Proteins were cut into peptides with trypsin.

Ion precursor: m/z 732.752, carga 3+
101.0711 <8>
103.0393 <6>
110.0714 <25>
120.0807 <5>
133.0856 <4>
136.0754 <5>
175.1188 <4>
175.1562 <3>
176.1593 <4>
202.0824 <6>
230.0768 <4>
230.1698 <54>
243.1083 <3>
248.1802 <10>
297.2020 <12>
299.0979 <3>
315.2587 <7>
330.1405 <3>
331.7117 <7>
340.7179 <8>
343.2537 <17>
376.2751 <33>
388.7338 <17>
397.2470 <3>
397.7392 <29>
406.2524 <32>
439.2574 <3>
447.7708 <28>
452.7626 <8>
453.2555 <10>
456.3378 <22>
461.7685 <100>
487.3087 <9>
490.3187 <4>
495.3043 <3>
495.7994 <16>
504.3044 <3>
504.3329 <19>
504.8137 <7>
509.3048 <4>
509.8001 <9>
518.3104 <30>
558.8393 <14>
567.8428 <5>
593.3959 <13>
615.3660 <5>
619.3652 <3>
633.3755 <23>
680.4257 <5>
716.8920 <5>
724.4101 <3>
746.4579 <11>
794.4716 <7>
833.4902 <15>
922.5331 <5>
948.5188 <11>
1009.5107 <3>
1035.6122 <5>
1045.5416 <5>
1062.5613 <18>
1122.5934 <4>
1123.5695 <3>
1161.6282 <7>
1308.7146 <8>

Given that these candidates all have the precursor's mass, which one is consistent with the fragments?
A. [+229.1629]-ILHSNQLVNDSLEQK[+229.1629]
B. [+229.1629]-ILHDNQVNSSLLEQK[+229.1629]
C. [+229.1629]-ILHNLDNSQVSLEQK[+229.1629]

Choice A ([+229.1629]-ILHSNQLVNDSLEQK[+229.1629]). Matched b and y ions per candidate: 21 for A, 8 for B and 9 for C.

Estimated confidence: confident
Annotation: y1 = 376.2751 | y2 = 504.3329 | y3 = 633.3755 | y4 = 746.4579 | y5 = 833.4902 | y6 = 948.5188 | y7 = 1062.5613 | y8 = 1161.6282 | b1 = 343.2537 | b2 = 456.3378 | b3 = 593.3959 | b3++ = 297.2020 | b4 = 680.4257 | b4++ = 340.7179 | b5 = 794.4716 | b5++ = 397.7392 | b6 = 922.5331 | b6++ = 461.7685 | b7 = 1035.6122 | b7++ = 518.3104 | b8++ = 567.8428 | y2-NH3 = 487.3087 | y3-H2O = 615.3660 | y7-NH3 = 1045.5416 | b4-H2O++ = 331.7117 | b5-H2O++ = 388.7338 | b6-H2O++ = 452.7626 | b6-NH3++ = 453.2555 | b7-H2O++ = 509.3048 | b7-NH3++ = 509.8001 | b8-H2O++ = 558.8393 | b11-H2O++ = 716.8920 | a1 = 315.2587 | internal SN = 202.0824 | internal ND = 230.0768 | internal NQ = 243.1083 | internal SNQ = 330.1405 | immonium Q = 101.0711 | immonium H = 110.0714 | intact tag = 230.1698